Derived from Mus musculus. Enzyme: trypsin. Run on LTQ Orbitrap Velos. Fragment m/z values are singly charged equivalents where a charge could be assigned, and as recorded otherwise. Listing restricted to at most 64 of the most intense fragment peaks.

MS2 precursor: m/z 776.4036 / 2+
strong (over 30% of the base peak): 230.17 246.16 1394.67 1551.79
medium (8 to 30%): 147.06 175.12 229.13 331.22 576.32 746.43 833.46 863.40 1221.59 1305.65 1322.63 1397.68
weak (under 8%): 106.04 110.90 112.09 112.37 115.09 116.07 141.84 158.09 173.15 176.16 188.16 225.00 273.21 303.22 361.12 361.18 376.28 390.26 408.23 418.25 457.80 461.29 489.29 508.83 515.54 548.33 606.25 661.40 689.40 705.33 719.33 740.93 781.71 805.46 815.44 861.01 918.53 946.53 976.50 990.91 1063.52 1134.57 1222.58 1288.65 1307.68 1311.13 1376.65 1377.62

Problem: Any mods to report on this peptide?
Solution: Yes, it bears a TMT 6/10/11-plex tag on the N-terminus and propionamide on C9.

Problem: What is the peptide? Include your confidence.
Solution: {"(tmt)-TSASIGSLC(pam)ADAR": "confident, 99%"}

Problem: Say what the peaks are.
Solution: y2 246.16 | p 1551.79 | whole tag 230.17 | y1 175.12 | b7 833.46 | b4 576.32 | y8 863.40 | b1 331.22 | b6 746.43 | y2-NH3 229.13 | y12 1221.59 | a1 303.22 | b2 418.25 | b5 689.40 | b3 489.29 | y1-NH3 158.09 | y10 1063.52 | b8 946.53 | a3 461.29 | y11 1134.57 | int. C(pam)AD 361.12 | a4 548.33 | b7-H2O 815.44 | y9 976.50 | a2 390.26 | immonium R-NH3 112.09 | b11-H2O 1288.65 | a7 805.46 | y3 361.18

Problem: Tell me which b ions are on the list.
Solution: b1, b2, b3, b4, b5, b6, b7 and b8.

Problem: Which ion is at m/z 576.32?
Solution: m/z 576.32 represents b4, namely the first 4 residues (TSAS), charge 1+.

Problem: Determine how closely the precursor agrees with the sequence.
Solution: That is an error of +0.1 ppm, since the calculated m/z is 776.4035.